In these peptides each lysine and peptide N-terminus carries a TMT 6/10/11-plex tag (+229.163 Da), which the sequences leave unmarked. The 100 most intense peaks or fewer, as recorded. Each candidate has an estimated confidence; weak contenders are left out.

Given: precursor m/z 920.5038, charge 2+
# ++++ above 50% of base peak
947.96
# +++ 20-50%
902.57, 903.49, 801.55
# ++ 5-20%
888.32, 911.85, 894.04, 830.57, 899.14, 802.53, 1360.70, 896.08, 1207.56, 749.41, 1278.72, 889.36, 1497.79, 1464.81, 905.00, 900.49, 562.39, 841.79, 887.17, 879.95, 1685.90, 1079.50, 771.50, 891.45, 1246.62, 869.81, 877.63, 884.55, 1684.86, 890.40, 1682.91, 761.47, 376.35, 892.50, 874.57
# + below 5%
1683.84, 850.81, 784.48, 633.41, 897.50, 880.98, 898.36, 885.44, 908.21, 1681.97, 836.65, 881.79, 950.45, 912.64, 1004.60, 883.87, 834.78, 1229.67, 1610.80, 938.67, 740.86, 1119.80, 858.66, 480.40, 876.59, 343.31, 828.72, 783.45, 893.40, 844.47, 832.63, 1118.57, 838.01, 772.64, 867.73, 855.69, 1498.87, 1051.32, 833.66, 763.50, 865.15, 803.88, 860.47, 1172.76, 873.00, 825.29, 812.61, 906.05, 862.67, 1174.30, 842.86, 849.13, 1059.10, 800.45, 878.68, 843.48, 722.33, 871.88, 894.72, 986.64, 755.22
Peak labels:
ion	m/z
b1+	343.31
y1+	376.35
b2+	480.40
y2+	562.39
y3+	633.41
y10++	749.41
y4+	761.47
prec-H2O++	911.85
b6+	950.45
y6-H2O+	986.64
y6+	1004.60
b7+	1079.50
y7+	1118.57
b8+	1207.56
y8-NH3+	1229.67
y8+	1246.62
b9+	1278.72
y9+	1360.70
b10+	1464.81
y10+	1497.79
y10+ isotope	1498.87
First choice: IHNQNNEQAWK [99%]
Modifications: only the fixed ones; Molecular formula: C75[13C]8H128N22[15N]2O23; Calculated mass: 1838.9793 Da; Precursor error: +7.5 ppm; Order taken from the database: none

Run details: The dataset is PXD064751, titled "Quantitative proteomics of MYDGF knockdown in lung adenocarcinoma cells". The sample was sourced from Homo sapiens. The protein sample was treated with trypsin for digestion. Instrument: Orbitrap Fusion Lumos; fragmentation: CID. Expect fragment mass errors of up to 0.5 m/z.